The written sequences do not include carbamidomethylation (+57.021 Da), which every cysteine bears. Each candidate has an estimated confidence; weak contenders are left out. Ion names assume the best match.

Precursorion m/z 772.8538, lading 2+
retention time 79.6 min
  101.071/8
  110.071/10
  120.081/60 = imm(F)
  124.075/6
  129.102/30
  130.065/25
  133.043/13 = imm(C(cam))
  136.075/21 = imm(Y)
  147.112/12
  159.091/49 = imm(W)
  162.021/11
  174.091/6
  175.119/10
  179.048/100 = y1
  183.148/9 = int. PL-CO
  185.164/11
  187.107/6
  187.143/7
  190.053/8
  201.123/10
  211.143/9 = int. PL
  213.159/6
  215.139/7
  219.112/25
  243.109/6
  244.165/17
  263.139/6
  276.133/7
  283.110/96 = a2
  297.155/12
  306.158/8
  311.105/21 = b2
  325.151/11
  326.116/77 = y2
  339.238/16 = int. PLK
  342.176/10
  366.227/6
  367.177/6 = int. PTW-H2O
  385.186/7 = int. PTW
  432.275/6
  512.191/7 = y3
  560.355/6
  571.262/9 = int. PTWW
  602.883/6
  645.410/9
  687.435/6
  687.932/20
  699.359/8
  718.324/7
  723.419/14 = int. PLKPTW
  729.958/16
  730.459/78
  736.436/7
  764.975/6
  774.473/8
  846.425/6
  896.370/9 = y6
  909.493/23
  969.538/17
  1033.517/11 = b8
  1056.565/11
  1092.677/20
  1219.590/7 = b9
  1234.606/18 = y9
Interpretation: M(+15.99)YPLKPTWWFC
Match confidence: 0.99
Chemical formula: C76H101N15O16S2 | Monoisotopic mass: 1543.6992 Da | Precursor error: -4.0 ppm | Explained intensity: 51% | Bond coverage: 5 of 10 | Organism: Homo sapiens | Precursor neutral mass: 1543.693 Da | Stretches of unproven order: M1-Y2, P3-K5, P6-W8

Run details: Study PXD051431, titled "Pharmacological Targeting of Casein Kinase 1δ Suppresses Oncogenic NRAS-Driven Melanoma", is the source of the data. Sampled organism(s): Homo sapiens. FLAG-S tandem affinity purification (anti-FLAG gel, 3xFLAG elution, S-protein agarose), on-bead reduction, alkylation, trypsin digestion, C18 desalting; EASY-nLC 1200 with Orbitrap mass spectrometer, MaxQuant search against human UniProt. The sample: material: cells; treatment: bait: FLAG-S-USP46; extract: tandem affinity purification (anti-FLAG then S-protein). The protein sample was treated with trypsin for digestion. These are HCD spectra acquired on Q Exactive.